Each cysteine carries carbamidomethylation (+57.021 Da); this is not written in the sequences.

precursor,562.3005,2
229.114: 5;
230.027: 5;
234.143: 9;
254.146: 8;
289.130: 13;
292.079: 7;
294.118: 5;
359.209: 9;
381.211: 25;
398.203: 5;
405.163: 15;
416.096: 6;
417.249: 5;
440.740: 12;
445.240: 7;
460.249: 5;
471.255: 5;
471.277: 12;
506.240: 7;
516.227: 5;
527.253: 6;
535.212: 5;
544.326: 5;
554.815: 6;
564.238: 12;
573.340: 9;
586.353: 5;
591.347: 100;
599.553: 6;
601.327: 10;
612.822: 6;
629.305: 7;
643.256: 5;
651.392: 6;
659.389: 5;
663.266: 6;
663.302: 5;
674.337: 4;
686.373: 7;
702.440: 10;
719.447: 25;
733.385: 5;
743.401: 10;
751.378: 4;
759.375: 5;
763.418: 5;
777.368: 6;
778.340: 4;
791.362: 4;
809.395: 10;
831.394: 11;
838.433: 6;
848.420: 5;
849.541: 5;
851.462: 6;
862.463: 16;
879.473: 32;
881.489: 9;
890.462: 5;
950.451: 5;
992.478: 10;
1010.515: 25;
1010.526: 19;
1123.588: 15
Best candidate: LMCKPIFSK
How sure: 99%
Also possible: none
PTMs: only the fixed ones
Chemical formula: C51H86N12O12S2
Theoretical neutral mass: 1122.5930 Da
Share of listed intensity explained: 46%
Backbone bonds with an ion: 6 of 8
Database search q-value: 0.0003
Order taken from the database: P5-I6, S8-K9
Marked peaks:
m/z 234.143: y_2
m/z 381.211: y_3
m/z 591.347: y_5
m/z 719.447: y_6
m/z 879.473: y_7
m/z 1010.515: y_8
m/z 405.163: b_3
m/z 743.401: b_6
m/z 890.462: b_7
m/z 573.340: y_5-18
m/z 862.463: y_7-17
m/z 516.227: b_4-17
m/z 289.130: internal CK
m/z 292.079: internal MC

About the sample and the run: Sample source (organism): Mus musculus. Sample conditions: material: sperm from caudal epididymis; time: 8 weeks old; multiplexed genotypes: Tmem232 knockout and wild type. Proteins were digested with trypsin. Measurements were performed with timsTOF Pro as the instrument. Where isotope peaks gave a fragment's charge, it was converted to its singly charged m/z.